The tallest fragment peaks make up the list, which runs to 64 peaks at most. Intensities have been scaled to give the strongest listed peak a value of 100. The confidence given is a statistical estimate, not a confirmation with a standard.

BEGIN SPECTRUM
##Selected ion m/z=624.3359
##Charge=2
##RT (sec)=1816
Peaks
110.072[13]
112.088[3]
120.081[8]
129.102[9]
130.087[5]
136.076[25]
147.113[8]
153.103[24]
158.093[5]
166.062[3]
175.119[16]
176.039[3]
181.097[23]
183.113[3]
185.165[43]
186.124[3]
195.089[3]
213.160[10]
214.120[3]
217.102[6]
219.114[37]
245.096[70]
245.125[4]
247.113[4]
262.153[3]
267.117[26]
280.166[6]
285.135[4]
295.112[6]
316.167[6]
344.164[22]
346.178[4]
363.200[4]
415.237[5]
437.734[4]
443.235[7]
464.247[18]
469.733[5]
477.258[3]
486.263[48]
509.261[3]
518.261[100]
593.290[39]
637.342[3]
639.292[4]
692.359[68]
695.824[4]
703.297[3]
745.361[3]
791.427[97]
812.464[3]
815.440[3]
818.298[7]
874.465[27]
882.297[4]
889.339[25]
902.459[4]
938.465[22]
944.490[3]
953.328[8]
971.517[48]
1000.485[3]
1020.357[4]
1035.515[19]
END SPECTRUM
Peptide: LVPM[Oxidation]VVETTSR
Confidence: very strong
Molecular formula: C53H94N14O18S; Precursor error: -1.5 ppm; Backbone bonds with an ion: 9 of 10; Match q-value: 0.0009; Measured neutral mass: 1246.657 Da; Cleavage: one end was not made by the enzyme; Residues whose order the peaks leave open: L1-V2
Peak labels:
- 112.088: imm. R-NH3
- 158.093: y1-NH3
- 175.119: y1
- 185.165: a2
- 213.160: b2
- 217.102: internal PM[Oxidation]-CO
- 245.096: internal PM[Oxidation]
- 245.125: y2-NH3
- 247.113: internal M[Oxidation]V
- 262.153: y2
- 344.164: internal VPM[Oxidation]
- 346.178: internal M[Oxidation]VV
- 363.200: y3
- 437.734: y8-CH4SO²⁺
- 443.235: internal VPM[Oxidation]V
- 464.247: y4
- 469.733: y8²⁺
- 486.263: y9-CH4SO²⁺
- 509.261: y9-H2O²⁺
- 518.261: y9²⁺
- 593.290: y5
- 692.359: y6
- 791.427: y7
- 874.465: y8-CH4SO
- 938.465: y8
- 971.517: y9-CH4SO
- 1035.515: y9

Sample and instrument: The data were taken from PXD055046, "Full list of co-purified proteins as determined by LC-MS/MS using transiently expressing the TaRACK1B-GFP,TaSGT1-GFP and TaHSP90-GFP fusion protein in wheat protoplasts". Taxonomy: Triticum aestivum. Sample details: material: protoplasts; genotype: transient expression of TaSGT1-GFP; treatment: bait TaSGT1-GFP; time: 16 h after transfection; extract: immunoprecipitation eluate. The protease used was trypsin. Tandem mass spectra were obtained by HCD.